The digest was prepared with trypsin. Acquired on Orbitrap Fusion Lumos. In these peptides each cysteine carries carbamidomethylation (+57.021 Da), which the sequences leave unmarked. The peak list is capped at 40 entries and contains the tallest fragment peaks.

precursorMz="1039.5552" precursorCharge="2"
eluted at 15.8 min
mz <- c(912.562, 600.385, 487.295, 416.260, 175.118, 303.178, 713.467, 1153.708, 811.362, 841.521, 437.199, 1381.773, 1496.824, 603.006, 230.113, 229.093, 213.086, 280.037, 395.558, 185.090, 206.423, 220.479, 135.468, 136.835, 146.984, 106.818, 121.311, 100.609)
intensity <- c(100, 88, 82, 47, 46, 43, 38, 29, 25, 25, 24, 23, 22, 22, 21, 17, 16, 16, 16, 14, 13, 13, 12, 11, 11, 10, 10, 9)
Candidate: [-17.0265]-QLETQNNNLQAQILALQR
Estimated probability: 99%
Modifications: cyclisation to pyroglutamate on the N-terminus; Chemical formula: C88H148N28O30; Monoisotopic mass: 2077.0916 Da; Matched intensity: 76%; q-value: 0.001; Order not fixed by the main ion series: Q1-N6, L9-Q10
Fragment assignments: 175.12 y1; 303.18 y2; 416.26 y3; 487.30 y4; 600.39 y5; 713.47 y6; 841.52 y7; 912.56 y8; 1153.71 y10; 1381.77 y12; 811.36 b7; 437.20 b4-H2O; 229.09 internal NN; 230.11 internal TQ